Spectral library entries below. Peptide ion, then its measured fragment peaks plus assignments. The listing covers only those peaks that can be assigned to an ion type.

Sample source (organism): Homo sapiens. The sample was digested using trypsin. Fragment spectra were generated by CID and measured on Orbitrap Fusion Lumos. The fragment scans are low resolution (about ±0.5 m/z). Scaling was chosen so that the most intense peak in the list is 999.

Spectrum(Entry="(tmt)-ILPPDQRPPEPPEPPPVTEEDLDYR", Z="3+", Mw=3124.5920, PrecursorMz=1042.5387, msms={315.24: (50, "a1"), 338.13: (273, "y2"), 343.20: (174, "b1"), 456.34: (347, "b2"), 457.18: (72, "b2 M+1"), 566.13: (153, "y4"), 687.05: (436, "b10^2+"), 765.42: (516, "b5"), 766.42: (208, "b5 M+1"), 848.69: (468, "b13^2+"), 877.32: (55, "y15^2+"), 993.92: (359, "b16^2+"), 1146.74: (47, "b8"), 1181.41: (616, "y20^2+"), 1223.56: (79, "b20^2+"), 1236.54: (49, "y10"), 1238.85: (107, "y21^2+"), 1281.02: (321, "b21^2+"), 1287.44: (109, "y22^2+"), 1335.99: (999, "y23^2+"), 1337.25: (60, "b22^2+"), 1372.66: (83, "b10"), 1373.63: (53, "b10 M+1"), 1392.36: (292, "y24^2+"), 1395.14: (934, "b23^2+"), 1430.61: (392, "y12"), 1431.57: (273, "y12 M+1"), 1476.39: (78, "b24^2+"), 1753.65: (126, "y15")})
Certainty: secure

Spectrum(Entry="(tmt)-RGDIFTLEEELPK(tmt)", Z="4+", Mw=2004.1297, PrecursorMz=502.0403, msms={237.21: (236, "y2^2+"), 293.70: (25, "y3^2+"), 376.27: (69, "y1"), 473.38: (726, "y2"), 474.27: (119, "y2 M+1"), 516.86: (38, "b7^2+"), 581.41: (122, "b8^2+"), 645.94: (104, "b9^2+"), 710.49: (999, "b10^2+"), 767.06: (414, "b11^2+")})
Certainty: secure